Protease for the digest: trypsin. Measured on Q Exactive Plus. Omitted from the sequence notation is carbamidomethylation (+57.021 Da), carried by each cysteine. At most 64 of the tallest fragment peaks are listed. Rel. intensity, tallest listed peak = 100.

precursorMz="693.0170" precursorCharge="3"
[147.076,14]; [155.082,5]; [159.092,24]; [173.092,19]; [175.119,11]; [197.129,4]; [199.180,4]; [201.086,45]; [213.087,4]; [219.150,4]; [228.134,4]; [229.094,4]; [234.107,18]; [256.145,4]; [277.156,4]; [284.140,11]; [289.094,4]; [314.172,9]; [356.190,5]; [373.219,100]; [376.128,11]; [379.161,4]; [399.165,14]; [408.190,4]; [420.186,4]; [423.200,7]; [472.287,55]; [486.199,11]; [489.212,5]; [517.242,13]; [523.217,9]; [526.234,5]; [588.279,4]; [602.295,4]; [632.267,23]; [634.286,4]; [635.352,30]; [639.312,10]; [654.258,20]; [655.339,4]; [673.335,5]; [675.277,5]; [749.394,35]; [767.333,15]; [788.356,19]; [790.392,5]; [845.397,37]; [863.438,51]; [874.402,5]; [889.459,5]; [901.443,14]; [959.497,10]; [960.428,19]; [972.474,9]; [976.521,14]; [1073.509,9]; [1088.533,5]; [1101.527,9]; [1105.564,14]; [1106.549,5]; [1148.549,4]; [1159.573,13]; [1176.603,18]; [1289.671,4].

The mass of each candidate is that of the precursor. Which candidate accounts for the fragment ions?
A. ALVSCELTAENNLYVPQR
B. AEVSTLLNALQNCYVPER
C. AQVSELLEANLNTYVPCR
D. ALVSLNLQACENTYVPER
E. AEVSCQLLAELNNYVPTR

Option: E; peptide: AEVSCQLLAELNNYVPTR.

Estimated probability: 99%
Marked peaks:
173.092: a2
175.119: y1
197.129: internal VP
201.086: b2
228.134: y4-NH3^2
229.094: internal NN
289.094: internal CQ
314.172: internal LAE
356.190: y3-NH3
373.219: y3
376.128: internal SCQ
472.287: y4
489.212: internal SCQL
635.352: y5
675.277: b6
749.394: y6
788.356: b7
863.438: y7
889.459: y15^2
901.443: b8
959.497: y8-NH3
972.474: b9
976.521: y8
1088.533: y9-NH3
1101.527: b10
1105.564: y9
1159.573: y10-NH3
1176.603: y10
1289.671: y11